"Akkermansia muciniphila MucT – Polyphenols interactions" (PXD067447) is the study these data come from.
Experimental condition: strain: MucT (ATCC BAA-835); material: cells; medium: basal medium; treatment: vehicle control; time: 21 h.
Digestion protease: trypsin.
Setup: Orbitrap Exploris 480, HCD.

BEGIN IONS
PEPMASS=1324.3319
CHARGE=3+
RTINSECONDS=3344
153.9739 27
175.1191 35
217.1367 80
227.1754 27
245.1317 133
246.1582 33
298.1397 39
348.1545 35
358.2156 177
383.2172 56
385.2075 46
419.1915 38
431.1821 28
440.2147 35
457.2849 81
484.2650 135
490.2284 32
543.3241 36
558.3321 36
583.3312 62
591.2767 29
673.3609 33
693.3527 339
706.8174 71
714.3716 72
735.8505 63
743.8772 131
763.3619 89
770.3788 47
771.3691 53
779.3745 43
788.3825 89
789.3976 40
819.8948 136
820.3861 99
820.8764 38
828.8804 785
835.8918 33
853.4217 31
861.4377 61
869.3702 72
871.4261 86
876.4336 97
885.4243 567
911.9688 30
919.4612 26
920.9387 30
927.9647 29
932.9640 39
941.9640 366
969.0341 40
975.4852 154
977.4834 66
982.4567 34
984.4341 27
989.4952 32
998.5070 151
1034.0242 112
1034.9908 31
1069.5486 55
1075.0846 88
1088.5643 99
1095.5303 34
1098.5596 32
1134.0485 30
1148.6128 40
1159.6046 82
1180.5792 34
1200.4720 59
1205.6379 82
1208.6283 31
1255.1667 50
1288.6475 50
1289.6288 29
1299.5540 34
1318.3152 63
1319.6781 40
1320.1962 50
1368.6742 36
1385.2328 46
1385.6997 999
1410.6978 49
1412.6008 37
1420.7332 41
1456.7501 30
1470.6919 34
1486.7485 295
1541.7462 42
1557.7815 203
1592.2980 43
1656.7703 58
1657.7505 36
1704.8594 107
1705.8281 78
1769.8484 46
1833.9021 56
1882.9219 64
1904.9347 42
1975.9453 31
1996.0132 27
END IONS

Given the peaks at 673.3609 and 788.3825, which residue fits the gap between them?
The gap is 115.0216, which matches aspartate (D), residue mass 115.0269.

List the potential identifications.
MIIVTDDPGRENEADLIIAAEFATPEAINFMVTHAR (prob. 0.99)

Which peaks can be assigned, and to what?
175.1191 -> y1; 246.1582 -> y2; 383.2172 -> y3; 484.2650 -> y4; 583.3312 -> y5; 714.3716 -> y6; 861.4377 -> y7; 975.4852 -> y8; 1088.5643 -> y9; 1159.6046 -> y10; 1288.6475 -> y11; 1385.6997 -> y12; 693.3527 -> y12++; 1486.7485 -> y13; 743.8772 -> y13++; 1557.7815 -> y14; 1704.8594 -> y15; 1833.9021 -> y16; 1904.9347 -> y17; 1592.2980 -> y29++; 245.1317 -> b2; 358.2156 -> b3; 457.2849 -> b4; 558.3321 -> b5; 673.3609 -> b6; 788.3825 -> b7; 1098.5596 -> b10; 1470.6919 -> b13; 735.8505 -> b13++; 771.3691 -> b14++; 1656.7703 -> b15; 828.8804 -> b15++; 1769.8484 -> b16; 1882.9219 -> b17; 941.9640 -> b17++; 1996.0132 -> b18; 998.5070 -> b18++; 1034.0242 -> b19++; 1069.5486 -> b20++; 1368.6742 -> y12-NH3; 770.3788 -> b7-H2O; 932.9640 -> b17-H2O++; 989.4952 -> b18-H2O++; 217.1367 -> a2; 1318.3152 -> parent-H2O+++; 227.1754 -> int(II); 298.1397 -> int(PEA); 348.1545 -> int(AEF); 385.2075 -> int(IAAE); 419.1915 -> int(AAEF)

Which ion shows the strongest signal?
The m/z 1385.6997 peak is y12, meaning the last 12 residues (PEAINFMVTHAR), charge 1+.

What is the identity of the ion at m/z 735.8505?
m/z 735.8505: b13++, the first 13 residues (MIIVTDDPGRENE), charge 2+.

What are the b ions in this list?
b2, b3, b4, b5, b6, b7, b10, b13, b14, b15, b16, b17, b18, b19 and b20.